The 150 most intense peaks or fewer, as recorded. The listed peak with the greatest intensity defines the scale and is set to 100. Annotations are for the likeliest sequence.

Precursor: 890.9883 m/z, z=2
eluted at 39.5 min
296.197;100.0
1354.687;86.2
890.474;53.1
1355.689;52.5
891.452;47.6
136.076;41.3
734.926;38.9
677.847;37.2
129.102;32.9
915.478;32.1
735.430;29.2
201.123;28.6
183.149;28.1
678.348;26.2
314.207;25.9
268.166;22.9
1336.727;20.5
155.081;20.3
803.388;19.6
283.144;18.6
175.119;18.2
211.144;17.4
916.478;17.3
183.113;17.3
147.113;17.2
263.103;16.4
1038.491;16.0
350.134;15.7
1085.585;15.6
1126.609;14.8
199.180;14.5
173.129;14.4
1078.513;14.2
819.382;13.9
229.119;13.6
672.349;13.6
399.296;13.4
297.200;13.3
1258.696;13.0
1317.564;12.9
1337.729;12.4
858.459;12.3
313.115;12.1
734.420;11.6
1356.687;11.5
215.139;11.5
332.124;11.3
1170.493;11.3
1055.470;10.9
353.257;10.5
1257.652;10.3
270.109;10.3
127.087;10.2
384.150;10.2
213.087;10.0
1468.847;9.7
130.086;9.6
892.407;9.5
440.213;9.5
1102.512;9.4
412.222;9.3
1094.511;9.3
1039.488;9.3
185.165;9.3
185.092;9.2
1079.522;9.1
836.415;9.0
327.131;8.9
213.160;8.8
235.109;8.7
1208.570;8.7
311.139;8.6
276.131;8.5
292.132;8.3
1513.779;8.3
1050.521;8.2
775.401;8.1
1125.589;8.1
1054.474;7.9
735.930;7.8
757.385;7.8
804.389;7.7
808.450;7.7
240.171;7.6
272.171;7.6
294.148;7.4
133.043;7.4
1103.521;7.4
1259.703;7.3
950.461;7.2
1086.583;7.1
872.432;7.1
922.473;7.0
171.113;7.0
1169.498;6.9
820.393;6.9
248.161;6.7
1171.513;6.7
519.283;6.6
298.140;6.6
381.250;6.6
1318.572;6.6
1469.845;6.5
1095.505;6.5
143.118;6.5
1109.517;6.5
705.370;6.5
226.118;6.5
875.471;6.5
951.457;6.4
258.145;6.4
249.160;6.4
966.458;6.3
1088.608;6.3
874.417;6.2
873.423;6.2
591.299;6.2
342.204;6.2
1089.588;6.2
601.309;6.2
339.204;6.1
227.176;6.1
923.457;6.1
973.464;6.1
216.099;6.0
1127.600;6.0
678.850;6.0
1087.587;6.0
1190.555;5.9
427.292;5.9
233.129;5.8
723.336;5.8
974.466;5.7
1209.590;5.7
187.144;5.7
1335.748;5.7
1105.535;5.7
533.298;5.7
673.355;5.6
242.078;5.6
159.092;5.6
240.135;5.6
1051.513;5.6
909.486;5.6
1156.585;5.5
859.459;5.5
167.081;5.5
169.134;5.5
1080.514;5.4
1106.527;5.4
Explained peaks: 147.113 is y1, 519.283 is y5, 858.459 is y8, 915.478 is y9, 1085.585 is y11, 1354.687 is y14, 677.847 is y14(2+), 201.123 is b2, 314.207 is b3, 427.292 is b4, 129.102 is y1-H2O, 130.086 is y1-NH3, 183.113 is b2-H2O, 296.197 is b3-H2O, 173.129 is a2, 399.296 is a4, 268.166 is internal IPG, 270.109 is internal PGD, 327.131 is internal PGDG, 381.250 is internal LIPG, 440.213 is internal PGDGI, 297.200 is b3-H2O 13C, 678.348 is y14(2+) 13C, 678.850 is y14(2+) 13C2, 859.459 is y8 13C, 916.478 is y9 13C, 1086.583 is y11 13C, 1087.587 is y11 13C2, 1355.689 is y14 13C, 1356.687 is y14 13C2
Candidate: VTLIPGDGIGPEISDAVK
Probability correct: 99%
Mass error: +0.1 ppm | Bonds covered: 8 of 17 | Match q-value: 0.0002
Likely also present: FDSLFDYGNELDDTK/2 at m/z 889.89, with 248.161 is y2, 263.103 is b2, 350.134 is b3, 591.299 is y5, 1054.474 is y9, 1169.498 is y10

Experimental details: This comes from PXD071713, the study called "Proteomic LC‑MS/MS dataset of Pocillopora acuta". The sample was sourced from Pocillopora acuta. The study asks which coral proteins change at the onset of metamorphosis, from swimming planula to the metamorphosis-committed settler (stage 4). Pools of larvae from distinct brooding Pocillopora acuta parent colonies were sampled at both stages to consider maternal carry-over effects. The enzyme used for digestion was trypsin. The peptide ions were fragmented by HCD; the mass spectrometer was Q Exactive HF.